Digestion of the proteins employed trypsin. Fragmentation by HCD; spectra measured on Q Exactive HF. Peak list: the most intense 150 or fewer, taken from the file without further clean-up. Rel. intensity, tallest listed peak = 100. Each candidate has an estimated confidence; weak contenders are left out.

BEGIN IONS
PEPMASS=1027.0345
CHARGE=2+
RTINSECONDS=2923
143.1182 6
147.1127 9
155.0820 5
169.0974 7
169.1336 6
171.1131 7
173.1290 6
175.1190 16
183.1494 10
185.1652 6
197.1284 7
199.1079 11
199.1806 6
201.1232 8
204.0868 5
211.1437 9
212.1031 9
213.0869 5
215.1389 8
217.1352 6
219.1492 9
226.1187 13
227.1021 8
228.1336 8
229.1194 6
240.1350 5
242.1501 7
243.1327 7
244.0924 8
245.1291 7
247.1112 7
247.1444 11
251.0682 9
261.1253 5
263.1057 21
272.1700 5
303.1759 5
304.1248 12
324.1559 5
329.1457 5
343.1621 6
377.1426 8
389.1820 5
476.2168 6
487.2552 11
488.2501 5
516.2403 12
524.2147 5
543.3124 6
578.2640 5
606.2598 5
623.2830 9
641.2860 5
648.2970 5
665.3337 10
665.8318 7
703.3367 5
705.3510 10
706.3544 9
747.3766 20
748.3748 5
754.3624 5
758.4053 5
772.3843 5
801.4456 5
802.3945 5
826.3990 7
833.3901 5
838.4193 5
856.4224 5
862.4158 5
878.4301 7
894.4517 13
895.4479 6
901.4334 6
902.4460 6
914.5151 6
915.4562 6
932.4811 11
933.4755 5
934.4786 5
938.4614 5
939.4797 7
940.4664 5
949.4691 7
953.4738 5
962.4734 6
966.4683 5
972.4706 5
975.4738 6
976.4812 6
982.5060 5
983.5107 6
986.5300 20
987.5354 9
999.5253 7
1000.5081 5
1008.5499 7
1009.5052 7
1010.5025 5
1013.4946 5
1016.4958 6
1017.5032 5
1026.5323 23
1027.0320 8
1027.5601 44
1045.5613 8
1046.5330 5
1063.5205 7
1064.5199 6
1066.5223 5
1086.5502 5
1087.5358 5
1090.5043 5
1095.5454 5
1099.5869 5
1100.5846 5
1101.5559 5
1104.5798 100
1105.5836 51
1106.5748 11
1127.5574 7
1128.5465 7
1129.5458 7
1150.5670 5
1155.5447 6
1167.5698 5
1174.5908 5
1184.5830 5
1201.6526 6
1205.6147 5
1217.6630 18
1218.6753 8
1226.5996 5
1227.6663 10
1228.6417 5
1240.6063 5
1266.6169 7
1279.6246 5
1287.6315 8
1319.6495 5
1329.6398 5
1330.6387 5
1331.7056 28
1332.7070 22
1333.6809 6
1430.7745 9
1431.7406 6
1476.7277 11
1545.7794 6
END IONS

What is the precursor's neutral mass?
Computed: 2052.054 Da. Method: (m/z − 1.00728) × 2.

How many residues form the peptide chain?
19 residues in total.

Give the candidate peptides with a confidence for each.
{"VFFNDVNLPLFGSNSVAGR": "90%"}

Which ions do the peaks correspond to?
175.1190 y1+; 219.1492 a2+; 228.1336 int. VAG; 247.1444 b2+; 303.1759 y3+; 329.1457 int. NDV; 377.1426 int. FND; 476.2168 int. FNDV; 524.2147 int. FFND; 606.2598 b5-NH3+; 623.2830 b5+; 747.3766 y8+; 748.3748 y8+ isotope; 894.4517 y9+; 895.4479 y9+ isotope; 949.4691 b8+; 1027.0320 prec++; 1046.5330 b9+; 1104.5798 y11+; 1105.5836 y11+ isotope; 1217.6630 y12+; 1218.6753 y12+ isotope; 1331.7056 y13+; 1332.7070 y13+ isotope; 1430.7745 y14+

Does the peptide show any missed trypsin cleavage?
The peptide contains none.

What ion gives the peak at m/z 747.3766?
The peak at m/z 747.3766 is assigned to y8+, which represents the last 8 residues (GSNSVAGR), charge 1+.

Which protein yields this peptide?
Superoxide dismutase copper/zinc binding domain-containing protein (PMEA_00009724, A0AAU9WR07, Pocillopora meandrina), residues 620 to 638.